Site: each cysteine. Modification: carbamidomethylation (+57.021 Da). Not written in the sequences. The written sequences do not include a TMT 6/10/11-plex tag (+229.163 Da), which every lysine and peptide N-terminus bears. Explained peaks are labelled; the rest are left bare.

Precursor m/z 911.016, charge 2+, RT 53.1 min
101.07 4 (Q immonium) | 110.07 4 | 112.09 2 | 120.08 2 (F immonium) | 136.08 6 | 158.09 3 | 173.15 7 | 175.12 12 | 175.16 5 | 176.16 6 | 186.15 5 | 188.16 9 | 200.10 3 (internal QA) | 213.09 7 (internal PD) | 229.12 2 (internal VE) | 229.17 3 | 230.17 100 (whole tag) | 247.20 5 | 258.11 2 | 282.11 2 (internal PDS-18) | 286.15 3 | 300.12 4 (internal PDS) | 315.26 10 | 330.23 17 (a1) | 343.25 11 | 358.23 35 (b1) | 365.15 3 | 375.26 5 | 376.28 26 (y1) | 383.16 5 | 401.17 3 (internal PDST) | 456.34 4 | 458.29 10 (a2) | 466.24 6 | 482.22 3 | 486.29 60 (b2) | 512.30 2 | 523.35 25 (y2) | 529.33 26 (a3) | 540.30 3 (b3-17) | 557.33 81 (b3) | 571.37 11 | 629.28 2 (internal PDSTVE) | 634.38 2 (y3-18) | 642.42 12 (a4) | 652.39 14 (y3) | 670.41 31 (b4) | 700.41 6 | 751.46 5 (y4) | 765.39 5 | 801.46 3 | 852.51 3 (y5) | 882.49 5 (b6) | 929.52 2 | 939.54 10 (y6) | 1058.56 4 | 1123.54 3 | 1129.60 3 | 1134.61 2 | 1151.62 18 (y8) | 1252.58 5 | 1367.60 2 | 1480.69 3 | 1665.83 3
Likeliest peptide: QQAIPDSTVEFK
Conf.: 99%
Not ruled out: -
Chemical formula: C76[13C]8H135N17[15N]2O25 | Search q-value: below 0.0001 | Protein match: Titin (Ttn, A2ASS6) | Protein positions: 6227-6238 | Species: Mus musculus | Observed mass: 1820.017 Da | Residues whose order the peaks leave open: P5-D6
Likely interfering peptide: ILDETQEAVEYQR/2 at m/z 911.98, with 175.12 = y1; 456.34 = b2; 466.24 = y3; 571.37 = b3; 700.41 = b4; 765.39 = y6; 801.46 = b5; 929.52 = b6; 1058.56 = b7; 1123.54 = y9; 1129.60 = b8; 1252.58 = y10; 1367.60 = y11; 1480.69 = y12

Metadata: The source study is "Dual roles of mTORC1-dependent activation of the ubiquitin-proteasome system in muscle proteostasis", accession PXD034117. Species of origin: Mus musculus. Conditions of this sample: material: skeletal muscle. Digestion protease: trypsin. These spectra were measured on Q Exactive HF.